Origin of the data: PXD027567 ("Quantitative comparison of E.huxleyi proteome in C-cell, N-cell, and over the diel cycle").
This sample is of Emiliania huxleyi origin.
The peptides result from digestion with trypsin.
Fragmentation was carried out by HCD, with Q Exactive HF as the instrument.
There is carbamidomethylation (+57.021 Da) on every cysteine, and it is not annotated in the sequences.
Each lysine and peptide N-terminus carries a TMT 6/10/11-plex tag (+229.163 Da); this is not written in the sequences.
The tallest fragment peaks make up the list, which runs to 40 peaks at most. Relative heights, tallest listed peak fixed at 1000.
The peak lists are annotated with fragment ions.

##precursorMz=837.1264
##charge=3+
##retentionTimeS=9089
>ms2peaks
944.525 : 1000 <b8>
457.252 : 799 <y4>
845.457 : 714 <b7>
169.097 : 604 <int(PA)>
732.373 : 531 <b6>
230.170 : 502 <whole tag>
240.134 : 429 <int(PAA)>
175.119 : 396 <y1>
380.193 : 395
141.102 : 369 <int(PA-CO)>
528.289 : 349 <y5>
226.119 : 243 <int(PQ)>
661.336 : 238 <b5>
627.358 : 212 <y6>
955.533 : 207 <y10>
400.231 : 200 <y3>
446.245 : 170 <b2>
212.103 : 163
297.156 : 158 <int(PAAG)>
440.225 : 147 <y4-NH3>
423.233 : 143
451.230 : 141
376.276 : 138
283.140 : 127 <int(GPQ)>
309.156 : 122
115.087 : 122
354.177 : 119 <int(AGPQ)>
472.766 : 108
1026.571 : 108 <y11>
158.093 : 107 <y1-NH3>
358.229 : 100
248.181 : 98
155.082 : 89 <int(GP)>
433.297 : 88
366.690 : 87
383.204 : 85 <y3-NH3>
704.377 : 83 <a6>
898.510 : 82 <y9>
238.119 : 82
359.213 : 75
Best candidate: TDASGALVPAAGTAAAGGTLVAGPQR (99%)
Mods: only the fixed ones
Molecular formula: C104[13C]4H182N31[15N]O36
Calculated mass: 2508.3499 Da
Share of listed intensity explained: 81%
Cleavages seen: 13 of 25
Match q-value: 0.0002